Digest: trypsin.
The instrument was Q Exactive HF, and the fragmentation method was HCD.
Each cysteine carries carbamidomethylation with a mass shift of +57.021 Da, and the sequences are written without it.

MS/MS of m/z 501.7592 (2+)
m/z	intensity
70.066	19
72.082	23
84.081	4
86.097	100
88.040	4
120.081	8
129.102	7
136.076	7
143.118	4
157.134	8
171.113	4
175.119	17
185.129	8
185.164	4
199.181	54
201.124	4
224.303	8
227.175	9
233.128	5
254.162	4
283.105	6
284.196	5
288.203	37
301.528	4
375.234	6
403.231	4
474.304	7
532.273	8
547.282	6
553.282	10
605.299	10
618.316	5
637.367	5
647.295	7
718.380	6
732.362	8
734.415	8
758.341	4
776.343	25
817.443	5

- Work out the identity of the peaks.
  175.119,y1+ +R
288.203,y2+ +L
403.231,y3+ +D
532.273,y4+ +E
647.295,y5+ +D
776.343,y6+ +E
227.175,b2+ +LI
199.181,a2+
86.097,immonium L/I
88.040,immonium D

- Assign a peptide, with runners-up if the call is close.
  LIEDEDLR
Estimated probability: 99%
Another precursor seems to contribute: RPNANVDPYVVTR, charge 3, m/z 500.94; its peaks: b2+ 254.162, y3+ 375.234, y4+ 474.304, b5+ 553.282, y5+ 637.367, y6+ 734.415